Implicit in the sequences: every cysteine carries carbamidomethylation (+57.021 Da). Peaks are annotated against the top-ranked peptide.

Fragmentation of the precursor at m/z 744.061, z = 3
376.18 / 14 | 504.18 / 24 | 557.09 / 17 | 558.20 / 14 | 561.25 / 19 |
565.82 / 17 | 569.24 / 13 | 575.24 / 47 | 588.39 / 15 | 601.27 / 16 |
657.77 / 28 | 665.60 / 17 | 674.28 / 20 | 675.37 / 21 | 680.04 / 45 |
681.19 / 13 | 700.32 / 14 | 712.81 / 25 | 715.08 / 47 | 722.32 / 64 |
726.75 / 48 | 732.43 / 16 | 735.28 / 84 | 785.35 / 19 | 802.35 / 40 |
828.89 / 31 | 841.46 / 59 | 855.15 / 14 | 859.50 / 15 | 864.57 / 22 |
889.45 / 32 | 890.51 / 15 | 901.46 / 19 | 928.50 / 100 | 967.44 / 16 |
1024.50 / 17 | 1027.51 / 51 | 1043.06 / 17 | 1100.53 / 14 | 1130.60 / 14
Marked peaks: 376.18 = y3 +DNK, 504.18 = y4 +Q, 575.24 = y5 +A, 674.28 = y6 +V, 901.46 = y8 +VQ, 1100.53 = y10 +AQ, 657.77 = y12++ +TL, 859.50 = y16++, 967.44 = y19++ +GSA, 1130.60 = b12, 565.82 = b12++, 601.27 = b13++ +A, 665.60 = b14++ +Q, 828.89 = b17++ +VQV, 855.15 = b18-H2O++, 715.08 = b15++ or y13++, 802.35 = y7 or b9
Ranked matches: {"AIIGSATSTNTLAQVQVAQDNK": "90%"}
Monoisotopic mass: 2229.1601 Da
Share of listed intensity explained: 35%
Source protein: Branched-chain amino acid transport system substrate-binding protein (HNR31_002564, A0A7V9Z872)
Protein positions: 114-135
Measured neutral mass: 2229.161 Da

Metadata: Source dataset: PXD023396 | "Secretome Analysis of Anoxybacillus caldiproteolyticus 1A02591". Sample source (organism): Thermaerobacillus caldiproteolyticus. The sample: strain: 1A02591; material: culture supernatant (secretome); medium: casein medium (0.3% casein, 0.2% yeast extract, artificial seawater, pH 7.5); time: 12 h growth at 55°C; extract: TCA/acetone precipitated proteins, trypsin digest; genome: JAEILW000000000. The digestion used trypsin. Note that the data were acquired on LTQ Orbitrap Elite with CID fragmentation. Fragment m/z values are accurate only to about 0.5.